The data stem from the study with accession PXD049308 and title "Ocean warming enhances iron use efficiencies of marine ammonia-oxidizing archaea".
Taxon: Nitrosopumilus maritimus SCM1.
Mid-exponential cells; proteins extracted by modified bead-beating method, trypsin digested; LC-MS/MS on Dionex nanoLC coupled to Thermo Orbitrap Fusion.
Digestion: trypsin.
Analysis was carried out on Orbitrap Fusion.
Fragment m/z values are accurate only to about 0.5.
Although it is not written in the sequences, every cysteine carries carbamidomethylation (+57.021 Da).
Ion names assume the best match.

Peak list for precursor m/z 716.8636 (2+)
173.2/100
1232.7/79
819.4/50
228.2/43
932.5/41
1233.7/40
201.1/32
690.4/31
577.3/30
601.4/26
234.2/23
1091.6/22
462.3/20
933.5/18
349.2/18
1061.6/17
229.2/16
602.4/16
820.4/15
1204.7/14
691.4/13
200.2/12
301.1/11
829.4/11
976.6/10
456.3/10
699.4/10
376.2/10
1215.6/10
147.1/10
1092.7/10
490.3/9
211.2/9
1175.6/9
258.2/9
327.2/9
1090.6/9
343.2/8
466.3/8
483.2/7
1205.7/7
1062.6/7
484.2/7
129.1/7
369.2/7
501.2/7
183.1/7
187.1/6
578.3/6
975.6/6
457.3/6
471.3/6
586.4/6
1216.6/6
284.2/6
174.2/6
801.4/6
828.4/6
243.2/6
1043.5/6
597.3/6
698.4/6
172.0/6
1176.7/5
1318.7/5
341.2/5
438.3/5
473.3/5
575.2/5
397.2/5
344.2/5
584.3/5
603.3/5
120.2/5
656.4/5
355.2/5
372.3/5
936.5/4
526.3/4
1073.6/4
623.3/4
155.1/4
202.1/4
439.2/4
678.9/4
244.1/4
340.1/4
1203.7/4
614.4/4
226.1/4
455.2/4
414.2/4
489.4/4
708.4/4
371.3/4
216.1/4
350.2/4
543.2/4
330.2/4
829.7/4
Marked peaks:
mz,ion
147.1,y1 +K
234.2,y2 +S
349.2,y3 +D
462.3,y4 +I
577.3,y5 +D
690.4,y6 +I
819.4,y7 +E
932.5,y8 +L
1061.6,y9 +E
1175.6,y10 +N
1232.7,y11 +G
201.1,b2 +SI
258.2,b3 +G
372.3,b4 +N
501.2,b5 +E
614.4,b6 +L
129.1,y1-H2O
216.1,y2-H2O
801.4,y7-H2O
1043.5,y9-H2O
1215.6,y11-NH3
183.1,b2-H2O
355.2,b4-NH3
483.2,b5-H2O
597.3,b6-NH3
173.2,a2
473.3,a5
586.4,a6
350.2,y3 iso1
578.3,y5 iso1
691.4,y6 iso1
820.4,y7 iso1
933.5,y8 iso1
1062.6,y9 iso1
1176.7,y10 iso1
1216.6,y11-NH3 iso1
1233.7,y11 iso1
Match: SIGNELEIDIDSK
Conf.: 0.99
Chemical formula: C60H101N15O25
Calculated mass: 1431.7093 Da
Error: +2.3 ppm
Matched intensity: 58%
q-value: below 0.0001
Protein: DUF83 domain-containing protein (Nmar_1701, A9A2S0)
Position in protein: 17-29
Organism: Nitrosopumilus maritimus
Order not shown by the fragments: S1-I2